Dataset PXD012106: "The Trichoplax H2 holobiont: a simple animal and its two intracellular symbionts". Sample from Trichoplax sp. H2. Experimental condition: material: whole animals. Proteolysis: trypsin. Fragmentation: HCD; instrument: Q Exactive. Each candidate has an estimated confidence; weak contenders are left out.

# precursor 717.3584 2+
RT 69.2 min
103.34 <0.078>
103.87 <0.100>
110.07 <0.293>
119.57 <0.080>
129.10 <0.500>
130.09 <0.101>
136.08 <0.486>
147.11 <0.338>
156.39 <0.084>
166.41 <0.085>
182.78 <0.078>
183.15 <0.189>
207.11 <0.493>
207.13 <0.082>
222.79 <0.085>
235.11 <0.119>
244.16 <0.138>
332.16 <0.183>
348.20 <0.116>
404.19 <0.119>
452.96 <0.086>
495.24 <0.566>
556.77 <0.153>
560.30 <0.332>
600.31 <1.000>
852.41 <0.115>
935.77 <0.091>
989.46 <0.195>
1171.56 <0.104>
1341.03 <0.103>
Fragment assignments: 147.11 y1 +K | 560.30 y5 | 852.41 y7 +EY | 989.46 y8 +H | 495.24 y8(2+) | 600.31 y10(2+) +PI | 235.11 b2 +AY | 332.16 b3 +P | 129.10 y1-18 | 130.09 y1-17 | 207.11 a2 | 348.20 internal PIH | 110.07 imm. H | 136.08 imm. Y
Assignment: AYPIHEYPTNTK
Reliability: 99%
Mods: none
Chemical formula: C66H96N16O20
Calculated monoisotopic mass: 1432.6987 Da
Intensity explained: 74%
Neutral mass: 1432.702 Da
Order not shown by the fragments: A1-Y2, E6-Y7, P8-T11